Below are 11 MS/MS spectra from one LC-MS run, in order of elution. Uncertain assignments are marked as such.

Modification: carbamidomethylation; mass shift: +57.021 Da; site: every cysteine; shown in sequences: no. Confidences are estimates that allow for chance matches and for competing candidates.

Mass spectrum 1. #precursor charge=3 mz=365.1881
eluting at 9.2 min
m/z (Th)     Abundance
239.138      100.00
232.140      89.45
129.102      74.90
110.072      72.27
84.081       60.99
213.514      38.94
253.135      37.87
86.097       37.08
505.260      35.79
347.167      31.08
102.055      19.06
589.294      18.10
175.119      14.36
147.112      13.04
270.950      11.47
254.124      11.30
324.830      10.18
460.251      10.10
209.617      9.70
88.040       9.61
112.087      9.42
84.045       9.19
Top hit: NRPHEIDGR
Match confidence: good
Chemical formula: C44H72N18O15 | Calculated mass: 1092.5425 Da | Observed mass: 1092.542 Da | Stretches of unproven order: N1-H4
Fragment annotation:
84.045  immonium E-H2O
86.097  immonium L/I
88.040  immonium D
102.055  immonium E
110.072  immonium H
112.087  immonium R-NH3
175.119  y1
232.140  y2
253.135  b4++
254.124  b2-NH3
347.167  y3
460.251  y4
505.260  b4
589.294  y5

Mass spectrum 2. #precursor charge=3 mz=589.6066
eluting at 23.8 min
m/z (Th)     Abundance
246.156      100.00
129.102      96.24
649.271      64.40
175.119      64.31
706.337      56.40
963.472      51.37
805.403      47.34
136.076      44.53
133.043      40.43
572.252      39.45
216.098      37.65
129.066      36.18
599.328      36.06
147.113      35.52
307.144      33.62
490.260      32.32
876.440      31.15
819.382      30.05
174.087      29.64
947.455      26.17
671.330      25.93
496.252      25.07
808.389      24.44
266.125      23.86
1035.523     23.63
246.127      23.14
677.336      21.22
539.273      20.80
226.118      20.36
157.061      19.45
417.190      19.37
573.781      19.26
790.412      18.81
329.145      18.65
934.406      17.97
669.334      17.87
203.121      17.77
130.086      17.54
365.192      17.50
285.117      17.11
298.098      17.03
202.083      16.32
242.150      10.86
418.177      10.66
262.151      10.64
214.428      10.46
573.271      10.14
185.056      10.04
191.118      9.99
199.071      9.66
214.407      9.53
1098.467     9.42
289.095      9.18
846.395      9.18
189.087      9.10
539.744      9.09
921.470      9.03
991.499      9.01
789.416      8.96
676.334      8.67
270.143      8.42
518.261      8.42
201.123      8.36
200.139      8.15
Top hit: NSECLQNLHVHQCK
Match confidence: firm
Chemical formula: C71H115N25O24S2 | Calculated mass: 1765.7988 Da | Observed mass: 1765.798 Da | Stretches of unproven order: N1-S2, E3-Q6, V10-Q12
Fragment annotation:
129.102  y1-H2O
130.086  y1-NH3
133.043  immonium C(cam)
147.113  y1
174.087  a2
185.056  b2-NH3
202.083  b2
307.144  y2
417.190  y3-H2O
418.177  y3-NH3
518.261  y8++
539.744  b9-H2O++
573.781  y9-NH3++
671.330  y5
808.389  y6
921.470  y7
1035.523  y8

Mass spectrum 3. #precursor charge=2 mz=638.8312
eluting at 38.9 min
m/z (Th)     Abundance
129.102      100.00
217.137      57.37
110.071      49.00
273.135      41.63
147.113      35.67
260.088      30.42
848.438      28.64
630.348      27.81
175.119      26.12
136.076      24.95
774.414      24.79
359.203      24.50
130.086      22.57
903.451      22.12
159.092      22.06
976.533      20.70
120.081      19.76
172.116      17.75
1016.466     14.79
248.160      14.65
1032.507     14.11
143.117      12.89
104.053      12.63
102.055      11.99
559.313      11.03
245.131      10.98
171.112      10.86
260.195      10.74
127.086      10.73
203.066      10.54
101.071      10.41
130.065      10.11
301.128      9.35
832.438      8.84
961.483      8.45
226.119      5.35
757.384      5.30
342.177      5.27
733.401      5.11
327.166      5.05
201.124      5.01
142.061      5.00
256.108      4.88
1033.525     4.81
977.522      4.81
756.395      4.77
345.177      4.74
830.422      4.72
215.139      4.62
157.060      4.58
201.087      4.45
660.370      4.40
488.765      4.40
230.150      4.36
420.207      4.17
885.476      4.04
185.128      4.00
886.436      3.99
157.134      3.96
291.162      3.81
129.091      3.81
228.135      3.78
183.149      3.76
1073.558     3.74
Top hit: NWKDAEATLTK
Match confidence: good
Chemical formula: C56H89N15O19 | Calculated mass: 1275.6459 Da | Observed mass: 1275.648 Da | Stretches of unproven order: N1-W2, A5-L9
Fragment annotation:
102.055  immonium E
129.102  y1-H2O
130.086  y1-NH3
147.113  y1
159.092  immonium W
230.150  y2-H2O
248.160  y2
273.135  a2
301.128  b2
488.765  y9++
733.401  y7
830.422  y8-H2O
848.438  y8
976.533  y9

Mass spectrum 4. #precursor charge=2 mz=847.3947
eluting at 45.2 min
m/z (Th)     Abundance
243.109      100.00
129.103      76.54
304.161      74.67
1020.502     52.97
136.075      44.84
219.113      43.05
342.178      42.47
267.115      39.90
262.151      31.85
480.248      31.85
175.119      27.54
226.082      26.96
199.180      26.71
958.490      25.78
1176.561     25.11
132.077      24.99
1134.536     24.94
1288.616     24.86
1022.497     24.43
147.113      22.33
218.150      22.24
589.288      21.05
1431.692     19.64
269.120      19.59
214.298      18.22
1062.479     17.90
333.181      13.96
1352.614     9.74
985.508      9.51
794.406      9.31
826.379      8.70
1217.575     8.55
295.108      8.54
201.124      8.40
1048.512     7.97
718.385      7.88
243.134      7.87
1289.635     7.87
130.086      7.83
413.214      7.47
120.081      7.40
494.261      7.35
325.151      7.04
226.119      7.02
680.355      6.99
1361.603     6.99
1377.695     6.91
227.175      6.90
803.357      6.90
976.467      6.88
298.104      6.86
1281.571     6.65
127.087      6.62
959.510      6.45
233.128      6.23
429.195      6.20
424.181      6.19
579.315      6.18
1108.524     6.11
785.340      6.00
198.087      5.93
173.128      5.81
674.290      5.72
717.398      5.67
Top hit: unidentified
Observed mass: 1692.775 Da

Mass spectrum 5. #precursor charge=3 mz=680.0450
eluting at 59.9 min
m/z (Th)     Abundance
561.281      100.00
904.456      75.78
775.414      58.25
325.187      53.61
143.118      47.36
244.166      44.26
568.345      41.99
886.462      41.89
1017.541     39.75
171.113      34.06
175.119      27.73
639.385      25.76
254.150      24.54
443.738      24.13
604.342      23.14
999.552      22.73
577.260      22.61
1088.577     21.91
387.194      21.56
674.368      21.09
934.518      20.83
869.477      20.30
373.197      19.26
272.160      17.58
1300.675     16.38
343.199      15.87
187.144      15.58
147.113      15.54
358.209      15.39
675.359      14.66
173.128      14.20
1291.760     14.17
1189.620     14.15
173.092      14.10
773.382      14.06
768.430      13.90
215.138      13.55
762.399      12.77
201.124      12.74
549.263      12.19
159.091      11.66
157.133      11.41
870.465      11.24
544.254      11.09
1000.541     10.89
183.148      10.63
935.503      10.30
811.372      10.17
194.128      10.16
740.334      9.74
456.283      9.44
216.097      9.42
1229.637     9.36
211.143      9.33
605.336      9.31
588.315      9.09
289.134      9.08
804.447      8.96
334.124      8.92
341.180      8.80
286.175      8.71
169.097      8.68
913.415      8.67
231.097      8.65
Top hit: unknown
Observed mass: 2037.113 Da

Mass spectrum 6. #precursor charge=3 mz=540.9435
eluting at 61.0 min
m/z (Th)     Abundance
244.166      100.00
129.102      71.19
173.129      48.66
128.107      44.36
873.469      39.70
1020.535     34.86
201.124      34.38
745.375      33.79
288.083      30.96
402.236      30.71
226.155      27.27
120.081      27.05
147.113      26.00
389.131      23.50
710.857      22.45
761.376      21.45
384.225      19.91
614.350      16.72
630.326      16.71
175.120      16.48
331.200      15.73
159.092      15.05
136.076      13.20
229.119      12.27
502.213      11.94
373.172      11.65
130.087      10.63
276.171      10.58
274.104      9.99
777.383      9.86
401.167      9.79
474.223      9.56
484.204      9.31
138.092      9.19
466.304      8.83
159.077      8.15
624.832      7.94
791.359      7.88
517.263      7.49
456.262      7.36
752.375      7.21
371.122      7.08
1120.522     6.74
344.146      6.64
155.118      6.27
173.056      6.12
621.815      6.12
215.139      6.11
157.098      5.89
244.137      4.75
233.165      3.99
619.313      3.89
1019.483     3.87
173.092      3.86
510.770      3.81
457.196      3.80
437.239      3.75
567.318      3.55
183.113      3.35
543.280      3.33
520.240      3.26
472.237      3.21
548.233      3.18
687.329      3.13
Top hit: not identified
Observed mass: 1619.809 Da

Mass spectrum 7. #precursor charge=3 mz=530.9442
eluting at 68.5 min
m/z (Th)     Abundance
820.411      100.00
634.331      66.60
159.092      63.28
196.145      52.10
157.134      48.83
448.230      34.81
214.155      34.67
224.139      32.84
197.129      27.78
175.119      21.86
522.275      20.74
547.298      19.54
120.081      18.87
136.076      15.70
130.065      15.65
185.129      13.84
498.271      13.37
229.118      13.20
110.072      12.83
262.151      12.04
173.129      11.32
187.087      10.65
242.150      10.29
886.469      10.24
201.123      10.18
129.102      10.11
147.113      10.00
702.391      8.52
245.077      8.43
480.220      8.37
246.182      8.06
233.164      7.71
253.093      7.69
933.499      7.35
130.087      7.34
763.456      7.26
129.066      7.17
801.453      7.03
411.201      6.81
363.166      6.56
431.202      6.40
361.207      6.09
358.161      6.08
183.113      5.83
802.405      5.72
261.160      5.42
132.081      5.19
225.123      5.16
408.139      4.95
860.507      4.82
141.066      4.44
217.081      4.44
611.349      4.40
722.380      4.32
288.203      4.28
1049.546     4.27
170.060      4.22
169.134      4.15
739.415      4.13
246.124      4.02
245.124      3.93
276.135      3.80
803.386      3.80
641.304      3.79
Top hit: AILDEYFQIHDVK
Match confidence: firm
Chemical formula: C74H111N17O22 | Calculated mass: 1589.8090 Da | Observed mass: 1589.811 Da | Stretches of unproven order: A1-I2, L3-E5
Fragment annotation:
110.072  immonium H
120.081  immonium F
129.102  y1-H2O
130.087  y1-NH3
136.076  immonium Y
147.113  y1
157.134  a2
185.129  b2
246.182  y2
361.207  y3
498.271  y4
611.349  y5
722.380  y6-NH3
739.415  y6
886.469  y7
1049.546  y8
Probable second peptide in the scan: QLWSVWSR [z=2] - y1 175.119, b2 242.150, y2 262.151, y3 448.230, y4 547.298, y5 634.331, y6 820.411, y7 933.499

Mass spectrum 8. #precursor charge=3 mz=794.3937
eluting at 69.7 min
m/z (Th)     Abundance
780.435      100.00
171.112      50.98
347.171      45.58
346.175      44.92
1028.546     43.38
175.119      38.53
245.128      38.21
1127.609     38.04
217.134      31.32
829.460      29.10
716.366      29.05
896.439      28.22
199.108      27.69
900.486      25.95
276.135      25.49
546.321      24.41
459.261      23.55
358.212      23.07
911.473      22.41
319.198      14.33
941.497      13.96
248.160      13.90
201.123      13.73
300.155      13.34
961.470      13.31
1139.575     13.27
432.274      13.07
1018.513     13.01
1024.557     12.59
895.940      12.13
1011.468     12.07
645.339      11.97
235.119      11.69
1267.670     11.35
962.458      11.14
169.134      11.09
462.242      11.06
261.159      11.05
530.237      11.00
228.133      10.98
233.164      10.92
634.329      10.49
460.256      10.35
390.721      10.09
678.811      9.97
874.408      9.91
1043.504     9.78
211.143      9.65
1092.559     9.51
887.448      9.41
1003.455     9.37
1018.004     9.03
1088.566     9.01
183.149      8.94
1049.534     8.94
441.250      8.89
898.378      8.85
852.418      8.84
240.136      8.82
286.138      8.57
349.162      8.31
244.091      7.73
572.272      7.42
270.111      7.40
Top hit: no reliable match
Observed mass: 2380.159 Da
Several fragments fit a peptide of similar m/z: FQALVQALAGGATSPR [z=2] - y1 175.119, b2 276.135, b3 347.171, b4 460.256, y8 716.366, y10 900.486, y11 1028.546, y12 1127.609

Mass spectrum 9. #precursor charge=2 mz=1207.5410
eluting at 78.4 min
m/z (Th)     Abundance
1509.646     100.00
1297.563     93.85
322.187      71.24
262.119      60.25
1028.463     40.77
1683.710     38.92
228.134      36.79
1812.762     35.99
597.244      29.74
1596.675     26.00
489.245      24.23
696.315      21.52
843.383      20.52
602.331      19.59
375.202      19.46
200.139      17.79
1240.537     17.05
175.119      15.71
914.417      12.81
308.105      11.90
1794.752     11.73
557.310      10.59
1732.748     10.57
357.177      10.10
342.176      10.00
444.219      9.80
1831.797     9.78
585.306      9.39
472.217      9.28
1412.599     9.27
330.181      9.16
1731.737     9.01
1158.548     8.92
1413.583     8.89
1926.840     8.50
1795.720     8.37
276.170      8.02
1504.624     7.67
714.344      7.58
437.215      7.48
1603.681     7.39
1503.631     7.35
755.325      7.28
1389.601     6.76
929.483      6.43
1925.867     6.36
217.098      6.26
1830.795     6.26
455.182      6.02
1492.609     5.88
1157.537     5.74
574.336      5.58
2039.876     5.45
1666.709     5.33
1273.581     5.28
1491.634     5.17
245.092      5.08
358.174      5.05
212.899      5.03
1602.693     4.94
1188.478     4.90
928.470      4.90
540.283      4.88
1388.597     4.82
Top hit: unassigned
Observed mass: 2413.067 Da

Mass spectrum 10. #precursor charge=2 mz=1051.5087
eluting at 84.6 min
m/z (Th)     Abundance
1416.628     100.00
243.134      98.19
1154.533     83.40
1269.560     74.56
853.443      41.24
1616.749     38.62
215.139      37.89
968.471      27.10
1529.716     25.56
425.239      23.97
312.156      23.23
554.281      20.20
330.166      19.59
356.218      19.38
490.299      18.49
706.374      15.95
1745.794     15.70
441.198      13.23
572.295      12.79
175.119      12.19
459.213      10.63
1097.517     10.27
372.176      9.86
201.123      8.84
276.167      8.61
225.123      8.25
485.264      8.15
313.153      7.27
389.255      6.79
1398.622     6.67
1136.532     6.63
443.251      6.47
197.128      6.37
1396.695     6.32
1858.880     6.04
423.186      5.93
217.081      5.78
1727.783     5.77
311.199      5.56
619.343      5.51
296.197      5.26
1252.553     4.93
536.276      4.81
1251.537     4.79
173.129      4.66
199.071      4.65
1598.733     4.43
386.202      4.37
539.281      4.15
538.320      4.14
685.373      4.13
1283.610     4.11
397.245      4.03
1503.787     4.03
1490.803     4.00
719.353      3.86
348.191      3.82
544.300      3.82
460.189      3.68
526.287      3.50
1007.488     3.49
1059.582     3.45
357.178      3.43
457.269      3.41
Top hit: IEIESLFDGEDFSETLTR with an M+1 precursor
Match confidence: good
Chemical formula: C92H141N21O35 | Calculated mass: 2099.9899 Da | Observed mass: 2101.003 Da (M+1 peak) | Stretches of unproven order: I1-E2
Fragment annotation:
173.129  internal-SL-CO
175.119  y1
199.071  internal-ES-H2O
201.123  internal-SL
215.139  a2
217.081  internal-ES
225.123  b2-H2O
243.134  b2
276.167  y2
312.156  internal-IES-H2O
330.166  internal-IES
348.191  internal-SLF
356.218  b3
372.176  internal-EIE
389.255  y3
443.251  internal-IESL
457.269  a4
485.264  b4
490.299  y4
544.300  a5
554.281  b5-H2O
572.295  b5
619.343  y5
685.373  b6
706.374  y6
853.443  y7
968.471  y8
1097.517  y9
1136.532  y10-H2O
1154.533  y10
1251.537  y11-H2O
1269.560  y11
1398.622  y12-H2O
1416.628  y12
1529.716  y13
1598.733  y14-H2O
1616.749  y14
1727.783  y15-H2O
1745.794  y15
1858.880  y16

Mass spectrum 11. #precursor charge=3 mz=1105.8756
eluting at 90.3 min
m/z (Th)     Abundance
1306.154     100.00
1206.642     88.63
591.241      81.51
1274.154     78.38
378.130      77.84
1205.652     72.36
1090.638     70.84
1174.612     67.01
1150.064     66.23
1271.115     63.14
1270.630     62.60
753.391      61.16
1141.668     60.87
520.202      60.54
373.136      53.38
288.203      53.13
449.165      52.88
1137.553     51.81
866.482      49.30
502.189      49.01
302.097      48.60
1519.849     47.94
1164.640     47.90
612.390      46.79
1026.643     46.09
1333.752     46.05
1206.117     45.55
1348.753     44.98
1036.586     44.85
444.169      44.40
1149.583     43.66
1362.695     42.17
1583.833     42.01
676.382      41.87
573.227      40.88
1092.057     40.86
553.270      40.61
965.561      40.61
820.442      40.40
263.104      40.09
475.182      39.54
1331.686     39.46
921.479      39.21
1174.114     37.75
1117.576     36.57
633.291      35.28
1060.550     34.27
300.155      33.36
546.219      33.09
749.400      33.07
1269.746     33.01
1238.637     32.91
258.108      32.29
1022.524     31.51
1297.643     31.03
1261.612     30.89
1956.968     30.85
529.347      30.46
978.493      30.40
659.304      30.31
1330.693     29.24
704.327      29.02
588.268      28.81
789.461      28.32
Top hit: unknown
Observed mass: 3314.605 Da

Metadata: The sample originates from Dreissena polymorpha. The protease here was trypsin. Acquisition was done on Q Exactive.